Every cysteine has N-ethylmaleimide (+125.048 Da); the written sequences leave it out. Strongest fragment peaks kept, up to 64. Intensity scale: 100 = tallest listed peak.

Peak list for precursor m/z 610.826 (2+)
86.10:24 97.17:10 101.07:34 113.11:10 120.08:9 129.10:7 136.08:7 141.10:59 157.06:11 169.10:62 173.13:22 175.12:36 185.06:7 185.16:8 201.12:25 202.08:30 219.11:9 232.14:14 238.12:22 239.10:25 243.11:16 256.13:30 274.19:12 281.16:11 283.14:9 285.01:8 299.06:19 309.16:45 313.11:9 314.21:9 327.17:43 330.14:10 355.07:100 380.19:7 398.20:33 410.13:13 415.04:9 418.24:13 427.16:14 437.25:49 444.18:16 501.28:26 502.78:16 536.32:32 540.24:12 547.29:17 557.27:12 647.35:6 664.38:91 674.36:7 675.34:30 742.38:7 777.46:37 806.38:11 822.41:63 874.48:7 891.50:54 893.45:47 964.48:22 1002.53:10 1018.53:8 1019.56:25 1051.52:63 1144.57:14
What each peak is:
ion	m/z
y1 +R	175.12
y2 +V	274.19
y3 +Y	437.25
y4 +V	536.32
y5 +Q	664.38
y6 +I	777.46
y7 +N	891.50
y8 +Q	1019.56
b2 +SN	202.08
b3 +Q	330.14
b4 +N	444.18
b5 +I	557.27
y5-NH3	647.35
y7-NH3	874.48
y8-NH3	1002.53
b2-NH3	185.06
b3-NH3	313.11
b4-NH3	427.16
b5-NH3	540.24
imm L/I	86.10
imm Q	101.07
imm Y	136.08
Best match: SNQNIQVYVR
Chance of being right: 0.90
PTMs: none | Cleavages seen: 8 of 9 | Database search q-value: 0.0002

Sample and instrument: Origin (species): Drosophila melanogaster. The sample: strain: S2R+; material: cells; genotype: control knockdown (lacZ dsRNA). Enzyme: trypsin. The instrument was Q Exactive Plus, and the fragmentation method was HCD.